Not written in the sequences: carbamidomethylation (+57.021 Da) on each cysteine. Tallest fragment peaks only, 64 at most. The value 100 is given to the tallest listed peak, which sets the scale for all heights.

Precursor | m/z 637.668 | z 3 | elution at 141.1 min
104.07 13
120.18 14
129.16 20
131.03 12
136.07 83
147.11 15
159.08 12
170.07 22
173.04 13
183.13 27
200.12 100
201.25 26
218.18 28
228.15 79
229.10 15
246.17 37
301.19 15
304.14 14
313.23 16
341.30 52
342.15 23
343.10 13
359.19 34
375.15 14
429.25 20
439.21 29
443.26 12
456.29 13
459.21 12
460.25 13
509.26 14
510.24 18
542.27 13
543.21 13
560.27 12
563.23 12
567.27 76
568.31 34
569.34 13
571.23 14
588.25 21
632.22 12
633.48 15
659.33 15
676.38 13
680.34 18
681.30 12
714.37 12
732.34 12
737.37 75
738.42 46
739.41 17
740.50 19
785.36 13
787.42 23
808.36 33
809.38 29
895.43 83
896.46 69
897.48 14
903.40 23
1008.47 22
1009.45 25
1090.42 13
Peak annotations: [(147.11, "y1 +K"), (439.21, "y3 +YE"), (510.24, "y4 +A"), (567.27, "y5 +G"), (680.34, "y6 +I"), (737.37, "y7 +G"), (808.36, "y8 +A"), (895.43, "y9 +S"), (1008.47, "y10 +I"), (228.15, "b2 +NL"), (341.30, "b3 +I"), (740.50, "b8"), (903.40, "b9 +Y"), (509.26, "b10++ +I"), (588.25, "b12++ +SA"), (443.26, "b9-H2O++"), (200.12, "a2"), (313.23, "a3"), (136.07, "Imm-Y"), (738.42, "y7 iso1")]
Interpretation: NLIAGVN[Deamidated]GYISAGIGAYEK
Reliability: 85%
Not ruled out: N[Deamidated]LIAGVNGYISAGIGAYEK [5%]
The doubt is over which residue is modified.
Molecular formula: C86H135N21O28; Theoretical neutral mass: 1909.9785 Da; Intensity explained: 51%; Protein match: Uncharacterized protein (SPN3US_0054, G5DEE7); Organism: Salmonella phage; Residues the ladder does not order: N1-L2, A4-G8, Y17-E18

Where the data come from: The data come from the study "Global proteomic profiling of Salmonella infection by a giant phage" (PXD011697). The sample material stems from Salmonella phage SPN3US. Recorded for this sample: material: cells; medium: M9CA medium with glucose. Digestion: trypsin. The instrument was Orbitrap Fusion Lumos. Fragment tolerance: 0.5 m/z.